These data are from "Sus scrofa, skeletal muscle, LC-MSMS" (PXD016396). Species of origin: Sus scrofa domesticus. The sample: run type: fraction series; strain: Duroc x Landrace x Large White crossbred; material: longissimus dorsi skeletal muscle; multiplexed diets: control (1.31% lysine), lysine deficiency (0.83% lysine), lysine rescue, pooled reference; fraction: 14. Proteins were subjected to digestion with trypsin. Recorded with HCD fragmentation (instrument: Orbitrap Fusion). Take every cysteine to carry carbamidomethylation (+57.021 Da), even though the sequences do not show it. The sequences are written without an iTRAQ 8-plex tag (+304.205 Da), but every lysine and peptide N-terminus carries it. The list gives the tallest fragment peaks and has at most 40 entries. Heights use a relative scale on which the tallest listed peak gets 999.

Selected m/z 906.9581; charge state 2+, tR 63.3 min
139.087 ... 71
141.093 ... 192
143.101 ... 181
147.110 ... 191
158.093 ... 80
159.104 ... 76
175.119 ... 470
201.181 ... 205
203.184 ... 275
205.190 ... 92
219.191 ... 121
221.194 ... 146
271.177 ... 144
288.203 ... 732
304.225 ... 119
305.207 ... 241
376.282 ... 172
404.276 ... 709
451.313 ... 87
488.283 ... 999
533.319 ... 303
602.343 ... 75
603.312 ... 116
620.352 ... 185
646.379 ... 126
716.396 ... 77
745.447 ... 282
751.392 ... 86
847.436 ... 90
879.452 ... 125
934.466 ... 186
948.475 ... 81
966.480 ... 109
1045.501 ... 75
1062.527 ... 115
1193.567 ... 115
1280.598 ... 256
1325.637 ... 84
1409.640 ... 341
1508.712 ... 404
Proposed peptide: VESMQSMLDAEIR (99%)
Calculated monoisotopic mass: 1811.9064 Da
Bond coverage: 11 of 12
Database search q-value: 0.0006
Neutral mass: 1811.902 Da
Order not fixed by the main ion series: A10-E11
Fragment matches:
| m/z | ion |
|---|---|
| 488.28 | y4 |
| 288.20 | y2 |
| 404.28 | b1 |
| 175.12 | y1 |
| 1409.64 | y12 |
| 533.32 | b2 |
| 1280.60 | y11 |
| 934.47 | y8 |
| 620.35 | b3 |
| 376.28 | a1 |
| 271.18 | y2-NH3 |
| 879.45 | b5 |
| 603.31 | y5 |
| 1193.57 | y10 |
| 1062.53 | y9 |
| 966.48 | b6 |
| 847.44 | y7 |
| 751.39 | b4 |
| 1325.64 | b9 |
| 948.48 | b6-H2O |
| 158.09 | y1-NH3 |
| 716.40 | y6 |
| 1045.50 | y9-NH3 |
| 602.34 | b3-H2O |